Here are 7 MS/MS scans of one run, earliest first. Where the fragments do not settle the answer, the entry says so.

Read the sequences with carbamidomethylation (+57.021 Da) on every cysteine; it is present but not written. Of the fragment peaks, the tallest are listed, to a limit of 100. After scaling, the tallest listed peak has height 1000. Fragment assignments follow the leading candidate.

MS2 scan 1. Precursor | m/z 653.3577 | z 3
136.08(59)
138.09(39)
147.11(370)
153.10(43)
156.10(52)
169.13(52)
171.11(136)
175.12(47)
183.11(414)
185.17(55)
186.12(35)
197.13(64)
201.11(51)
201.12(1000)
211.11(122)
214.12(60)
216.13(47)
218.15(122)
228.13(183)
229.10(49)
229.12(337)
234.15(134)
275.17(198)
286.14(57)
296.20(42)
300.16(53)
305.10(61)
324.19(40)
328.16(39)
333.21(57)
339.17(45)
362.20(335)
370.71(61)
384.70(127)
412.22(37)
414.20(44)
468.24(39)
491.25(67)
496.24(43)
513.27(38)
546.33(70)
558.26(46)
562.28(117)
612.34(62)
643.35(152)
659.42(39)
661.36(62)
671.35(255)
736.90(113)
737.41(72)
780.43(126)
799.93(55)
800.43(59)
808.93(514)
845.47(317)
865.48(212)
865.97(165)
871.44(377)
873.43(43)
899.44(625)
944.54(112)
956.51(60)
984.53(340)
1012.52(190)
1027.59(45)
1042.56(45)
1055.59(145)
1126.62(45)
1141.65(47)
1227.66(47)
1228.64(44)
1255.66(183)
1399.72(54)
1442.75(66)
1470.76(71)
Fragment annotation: 147.11 is y1 +K, 218.15 is y2 +A, 275.17 is y3 +G, 138.09 is y3 2+, 362.20 is y4 +S, 491.25 is y5 +E, 562.28 is y6 +A, 661.36 is y7 +V, 736.90 is y15 2+, 780.43 is y16 2+ +S, 808.93 is y17 2+ +G, 865.48 is y18 2+ +I, 229.12 is b2 +EV, 1055.59 is b11, 643.35 is y7-H2O, 1042.56 is y10-NH3, 799.93 is y17-H2O 2+, 800.43 is y17-NH3 2+, 211.11 is b2-H2O, 324.19 is b3-H2O, 468.24 is b5-H2O, 201.12 is a2, 171.11 is IG internal, 300.16 is VAE internal
Leading candidate: EVIGSGGSVIREIVAESGAK, high, 99%
Mass error: +1.7 ppm

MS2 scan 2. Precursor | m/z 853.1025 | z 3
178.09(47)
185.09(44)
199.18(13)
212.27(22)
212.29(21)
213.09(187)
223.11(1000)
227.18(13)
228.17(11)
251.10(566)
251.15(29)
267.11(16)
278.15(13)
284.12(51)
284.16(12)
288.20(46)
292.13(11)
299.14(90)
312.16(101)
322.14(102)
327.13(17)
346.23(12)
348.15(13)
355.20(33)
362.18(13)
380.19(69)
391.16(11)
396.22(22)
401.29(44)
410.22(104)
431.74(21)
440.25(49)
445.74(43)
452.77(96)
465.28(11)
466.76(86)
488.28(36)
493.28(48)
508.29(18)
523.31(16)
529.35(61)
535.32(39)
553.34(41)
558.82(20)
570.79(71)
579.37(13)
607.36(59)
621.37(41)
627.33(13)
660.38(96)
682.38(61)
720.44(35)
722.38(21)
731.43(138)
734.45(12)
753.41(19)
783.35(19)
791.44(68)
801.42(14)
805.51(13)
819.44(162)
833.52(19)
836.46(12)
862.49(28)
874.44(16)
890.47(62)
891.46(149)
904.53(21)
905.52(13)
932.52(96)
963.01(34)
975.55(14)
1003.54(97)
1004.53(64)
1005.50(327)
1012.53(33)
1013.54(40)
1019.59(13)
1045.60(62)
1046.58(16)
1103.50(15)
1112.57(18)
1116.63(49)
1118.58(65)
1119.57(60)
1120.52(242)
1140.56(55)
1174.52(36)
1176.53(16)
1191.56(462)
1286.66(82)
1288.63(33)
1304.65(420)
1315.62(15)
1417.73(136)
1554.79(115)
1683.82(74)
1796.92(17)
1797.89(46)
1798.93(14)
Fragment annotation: 288.20 is y2 +IR, 401.29 is y3 +L, 529.35 is y4 +Q, 660.38 is y5 +M, 731.43 is y6 +A, 891.46 is y7 +C, 1005.50 is y8 +N, 1120.52 is y9 +D, 1191.56 is y10 +A, 1304.65 is y11 +L, 1417.73 is y12 +I, 1554.79 is y13 +H, 1683.82 is y14 +E, 1796.92 is y15 +L, 963.01 is y16 2+ +K, 1012.53 is y17 2+ +V, 1118.58 is y19 2+ +PD, 251.10 is b2 +SY, 322.14 is b3 +A, 1140.56 is b10, 570.79 is b10 2+, 627.33 is b11 2+ +I, 874.44 is y7-NH3, 1103.50 is y9-NH3, 1174.52 is y10-NH3, 1003.54 is y17-H2O 2+, 223.11 is a2, 1112.57 is a10, 185.09 is PD-CO internal, 199.18 is IL-CO internal, 213.09 is PD internal, 227.18 is IL internal, 228.17 is VK internal, 251.15 is HI internal, 267.11 is EH internal, 284.12 is APD internal, 312.16 is PDV internal, 380.19 is LEH internal, 440.25 is PDVK internal, 493.28 is LEHI internal, 508.29 is KLEH internal, 553.34 is PDVKL internal, 682.38 is PDVKLE internal
Leading candidate: SYAPDVKLEHILADNCAMQLIR, high, 99%
Mass error: +1.1 ppm

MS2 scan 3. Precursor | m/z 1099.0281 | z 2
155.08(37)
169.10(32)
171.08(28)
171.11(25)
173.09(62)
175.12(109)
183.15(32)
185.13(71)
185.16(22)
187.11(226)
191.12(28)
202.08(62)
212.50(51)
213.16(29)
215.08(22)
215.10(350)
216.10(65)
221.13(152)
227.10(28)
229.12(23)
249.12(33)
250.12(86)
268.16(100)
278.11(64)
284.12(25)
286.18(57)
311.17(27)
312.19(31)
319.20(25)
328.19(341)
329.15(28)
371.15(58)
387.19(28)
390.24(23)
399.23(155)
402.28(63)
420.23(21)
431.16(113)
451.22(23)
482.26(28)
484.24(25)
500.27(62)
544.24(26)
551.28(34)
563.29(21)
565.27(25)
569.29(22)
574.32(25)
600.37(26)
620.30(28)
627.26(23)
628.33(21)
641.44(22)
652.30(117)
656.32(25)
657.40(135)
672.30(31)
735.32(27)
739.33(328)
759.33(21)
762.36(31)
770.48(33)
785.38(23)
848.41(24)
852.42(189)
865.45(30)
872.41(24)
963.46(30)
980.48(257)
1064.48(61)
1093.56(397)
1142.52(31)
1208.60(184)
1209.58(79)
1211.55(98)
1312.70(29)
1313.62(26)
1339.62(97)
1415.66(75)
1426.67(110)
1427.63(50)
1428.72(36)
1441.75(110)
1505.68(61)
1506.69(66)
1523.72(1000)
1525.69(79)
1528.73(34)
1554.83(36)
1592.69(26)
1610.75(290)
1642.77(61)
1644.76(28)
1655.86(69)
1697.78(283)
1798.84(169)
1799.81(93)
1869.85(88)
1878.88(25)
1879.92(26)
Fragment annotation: 175.12 is y1 +R, 451.22 is y3 +FE, 565.27 is y4 +N, 652.30 is y5 +S, 739.33 is y6 +S, 852.42 is y7 +I, 980.48 is y8 +Q, 1093.56 is y9 +I, 1208.60 is y10 +D, 1339.62 is y11 +M, 1426.67 is y12 +S, 1523.72 is y13 +P, 762.36 is y13 2+, 1610.75 is y14 +S, 1697.78 is y15 +S, 1798.84 is y16 +T, 1869.85 is y17 +A, 215.10 is b2 +DV, 328.19 is b3 +I, 399.23 is b4 +A, 500.27 is b5 +T, 963.46 is y8-NH3, 1506.69 is y13-NH3, 482.26 is b5-H2O, 569.29 is b6-H2O, 656.32 is b7-H2O, 1528.73 is b15-NH3, 187.11 is a2, 155.08 is AT-H2O internal, 173.09 is AT internal, 185.13 is IA internal, 185.16 is VI-CO internal, 202.08 is SN internal, 213.16 is VI internal, 229.12 is DI internal, 268.16 is IAT-H2O internal, 286.18 is IAT internal, 431.16 is PSMD internal, 544.24 is PSMDI internal, 672.30 is PSMDIQ internal
Leading candidate: DVIATSSPSMDIQISSNFER, high, 99%
Mass error: +2.2 ppm

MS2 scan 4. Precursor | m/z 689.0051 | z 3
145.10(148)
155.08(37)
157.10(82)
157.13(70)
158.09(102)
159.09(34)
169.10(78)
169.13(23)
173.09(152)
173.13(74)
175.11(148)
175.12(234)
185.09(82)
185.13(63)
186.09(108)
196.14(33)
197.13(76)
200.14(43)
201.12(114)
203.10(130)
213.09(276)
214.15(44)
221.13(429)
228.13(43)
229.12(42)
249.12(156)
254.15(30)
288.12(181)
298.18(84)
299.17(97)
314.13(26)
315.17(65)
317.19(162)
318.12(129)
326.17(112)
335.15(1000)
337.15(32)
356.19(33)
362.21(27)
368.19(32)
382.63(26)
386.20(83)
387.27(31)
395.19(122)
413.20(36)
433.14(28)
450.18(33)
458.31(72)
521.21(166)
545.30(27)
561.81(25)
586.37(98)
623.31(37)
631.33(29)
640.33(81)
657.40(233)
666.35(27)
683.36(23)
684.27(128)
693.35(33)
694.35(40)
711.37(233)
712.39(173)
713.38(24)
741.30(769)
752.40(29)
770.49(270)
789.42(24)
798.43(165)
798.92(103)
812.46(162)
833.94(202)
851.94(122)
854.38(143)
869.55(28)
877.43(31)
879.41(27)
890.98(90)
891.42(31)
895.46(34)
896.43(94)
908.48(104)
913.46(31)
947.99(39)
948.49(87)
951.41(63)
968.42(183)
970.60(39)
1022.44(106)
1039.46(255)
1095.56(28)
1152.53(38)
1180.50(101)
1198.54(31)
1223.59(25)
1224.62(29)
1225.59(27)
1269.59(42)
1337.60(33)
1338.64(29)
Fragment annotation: 175.12 is y1 +R, 335.15 is y2 +C, 450.18 is y3 +D, 521.21 is y4 +A, 684.27 is y5 +Y, 741.30 is y6 +G, 854.38 is y7 +L, 968.42 is y8 +N, 1039.46 is y9 +A, 1152.53 is y10 +I, 1223.59 is y11 +A, 203.10 is b2 +TT, 913.46 is b9, 158.09 is y1-NH3, 318.12 is y2-NH3, 433.14 is y3-NH3, 951.41 is y8-NH3, 1022.44 is y9-NH3, 185.09 is b2-H2O, 895.46 is b9-H2O, 896.43 is b9-NH3, 175.11 is a2, 299.17 is LNA internal, 314.13 is TPD internal, 315.17 is SLN internal, 326.17 is PDI internal, 386.20 is SLNA internal, 413.20 is PDIS internal, 640.33 is PDISLN internal
Leading candidate: TTPDISLNAIANLGYADCR, high, 99%
Mass error: -0.5 ppm

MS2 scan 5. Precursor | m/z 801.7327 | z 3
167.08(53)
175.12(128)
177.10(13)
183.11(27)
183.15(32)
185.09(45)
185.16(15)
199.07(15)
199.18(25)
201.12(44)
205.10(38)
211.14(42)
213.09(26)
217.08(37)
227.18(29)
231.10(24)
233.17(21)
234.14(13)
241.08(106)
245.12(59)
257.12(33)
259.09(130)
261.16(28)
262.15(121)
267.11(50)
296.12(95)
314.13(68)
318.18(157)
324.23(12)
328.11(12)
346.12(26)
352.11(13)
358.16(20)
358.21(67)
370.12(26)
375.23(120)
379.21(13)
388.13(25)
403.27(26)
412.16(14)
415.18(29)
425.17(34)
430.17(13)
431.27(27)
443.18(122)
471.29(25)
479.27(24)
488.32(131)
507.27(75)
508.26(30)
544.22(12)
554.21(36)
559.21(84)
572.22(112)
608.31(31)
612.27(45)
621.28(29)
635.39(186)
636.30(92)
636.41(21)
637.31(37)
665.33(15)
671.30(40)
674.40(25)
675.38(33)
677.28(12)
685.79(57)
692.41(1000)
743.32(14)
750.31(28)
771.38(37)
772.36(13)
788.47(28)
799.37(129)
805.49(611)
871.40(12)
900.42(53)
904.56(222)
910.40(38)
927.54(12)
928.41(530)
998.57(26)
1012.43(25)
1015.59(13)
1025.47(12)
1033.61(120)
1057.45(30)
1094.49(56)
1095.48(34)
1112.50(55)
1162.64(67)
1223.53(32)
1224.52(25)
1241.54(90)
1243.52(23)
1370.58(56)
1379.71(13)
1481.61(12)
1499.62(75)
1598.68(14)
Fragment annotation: 175.12 is y1 +R, 262.15 is y2 +S, 375.23 is y3 +L, 488.32 is y4 +L, 635.39 is y5 +F, 692.41 is y6 +G, 805.49 is y7 +L, 904.56 is y8 +V, 1033.61 is y9 +E, 1162.64 is y10 +E, 1241.54 is b12, 621.28 is b12 2+, 1370.58 is b13 +E, 685.79 is b13 2+, 1499.62 is b14 +E, 750.31 is b14 2+, 1598.68 is b15 +V, 245.12 is y2-NH3, 358.21 is y3-NH3, 471.29 is y4-NH3, 674.40 is y6-H2O, 675.38 is y6-NH3, 788.47 is y7-NH3, 1015.59 is y9-H2O, 1223.53 is b12-H2O, 612.27 is b12-H2O 2+, 1481.61 is b14-H2O, 177.10 is GF-CO internal, 183.11 is LS-H2O internal, 199.18 is LL-CO internal, 201.12 is LS internal, 205.10 is GF internal, 227.18 is LL internal, 231.10 is EE-CO internal, 233.17 is FL-CO internal, 241.08 is EE-H2O internal, 259.09 is EE internal, 261.16 is FL internal, 267.11 is HE internal, 318.18 is LGF internal, 358.16 is EEV internal, 412.16 is HEY-H2O internal, 430.17 is HEY internal, 431.27 is LGFL internal, 559.21 is HEYE internal
Leading candidate: GATAIHEYEPGDEEVLGFLLSR, low, 55%; GATAIHEYEPGEDEVLGFLLSR, very low, 15%
The peaks leave doubt about the order of one residue pair.

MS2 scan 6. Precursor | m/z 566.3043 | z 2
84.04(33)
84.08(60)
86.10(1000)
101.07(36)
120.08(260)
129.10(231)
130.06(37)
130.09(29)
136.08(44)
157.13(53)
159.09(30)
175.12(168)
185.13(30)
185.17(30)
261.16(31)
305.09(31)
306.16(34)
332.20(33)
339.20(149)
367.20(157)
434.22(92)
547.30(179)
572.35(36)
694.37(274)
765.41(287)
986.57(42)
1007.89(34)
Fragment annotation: 175.12 is y1 +R, 306.16 is y2 +M, 434.22 is y3 +Q, 547.30 is y4 +L, 694.37 is y5 +F, 765.41 is y6 +A, 367.20 is b4, 84.04 is a1, 339.20 is a4, 157.13 is AL-CO internal, 185.13 is AL internal, 261.16 is FL internal, 332.20 is LAF internal, 86.10 is imm L/I, 101.07 is imm Q, 120.08 is imm F
Leading candidate: (-17.03)-QAALAFLQMR, high, 99%
Mass error: +3.0 ppm

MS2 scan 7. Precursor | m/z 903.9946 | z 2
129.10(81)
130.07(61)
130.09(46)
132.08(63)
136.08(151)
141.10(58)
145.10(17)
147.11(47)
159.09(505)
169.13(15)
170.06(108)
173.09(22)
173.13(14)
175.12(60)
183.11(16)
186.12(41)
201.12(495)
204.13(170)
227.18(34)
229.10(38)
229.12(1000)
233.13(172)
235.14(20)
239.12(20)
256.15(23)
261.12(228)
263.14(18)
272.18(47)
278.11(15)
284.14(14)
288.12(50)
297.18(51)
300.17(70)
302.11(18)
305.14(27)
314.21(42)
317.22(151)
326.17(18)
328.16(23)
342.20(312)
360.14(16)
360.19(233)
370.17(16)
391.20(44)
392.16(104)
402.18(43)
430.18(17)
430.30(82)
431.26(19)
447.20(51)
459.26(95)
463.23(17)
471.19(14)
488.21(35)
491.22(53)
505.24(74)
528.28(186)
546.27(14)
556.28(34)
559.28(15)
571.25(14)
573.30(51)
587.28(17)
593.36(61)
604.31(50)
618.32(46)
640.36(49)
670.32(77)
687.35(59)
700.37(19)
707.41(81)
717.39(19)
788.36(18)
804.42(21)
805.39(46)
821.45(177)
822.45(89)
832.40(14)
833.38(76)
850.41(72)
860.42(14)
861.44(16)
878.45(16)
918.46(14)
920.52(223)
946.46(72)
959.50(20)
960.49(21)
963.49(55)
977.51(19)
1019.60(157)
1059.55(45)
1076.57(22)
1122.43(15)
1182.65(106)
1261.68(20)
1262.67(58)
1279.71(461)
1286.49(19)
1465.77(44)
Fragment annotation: 147.11 is y1 +K, 204.13 is y2 +G, 317.22 is y3 +L, 430.30 is y4 +L, 593.36 is y5 +Y, 707.41 is y6 +N, 821.45 is y7 +N, 920.52 is y8 +V, 1019.60 is y9 +V, 1182.65 is y10 +Y, 1279.71 is y11 +P, 640.36 is y11 2+, 229.12 is b2 +DL, 342.20 is b3 +I, 528.28 is b4 +W, 129.10 is y1-H2O, 130.09 is y1-NH3, 186.12 is y2-H2O, 804.42 is y7-NH3, 1262.67 is y11-NH3, 201.12 is a2, 314.21 is a3, 227.18 is LI internal, 233.13 is PY-CO internal, 235.14 is YV-CO internal, 256.15 is WP-CO internal, 261.12 is PY internal, 263.14 is YV internal, 272.18 is IW-CO internal, 278.11 is NY internal, 284.14 is WP internal, 300.17 is IW internal, 328.16 is VNN internal, 360.19 is PYV internal, 391.20 is NYL internal, 392.16 is NNY internal, 447.20 is WPY internal, 459.26 is PYVV internal, 491.22 is VNNY internal, 505.24 is NNYL internal, 546.27 is WPYV internal, 687.35 is PYVVNN internal, 136.08 is imm Y, 159.09 is imm W
Leading candidate: DLIWPYVVNNYLLGK, high, 99%
Mass error: +1.7 ppm

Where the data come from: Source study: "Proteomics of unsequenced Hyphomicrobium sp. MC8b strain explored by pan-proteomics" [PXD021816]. organism=Hyphomicrobium sp. MC8b. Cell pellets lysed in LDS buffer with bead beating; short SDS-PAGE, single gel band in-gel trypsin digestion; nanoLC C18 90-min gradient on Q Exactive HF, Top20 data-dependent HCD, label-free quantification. Experimental condition: strain: MC8b; material: cells; medium: mineral minimal medium; time: exponential phase; genome: PRJEB40967. Digestion protease: trypsin. Instrument | Q Exactive HF.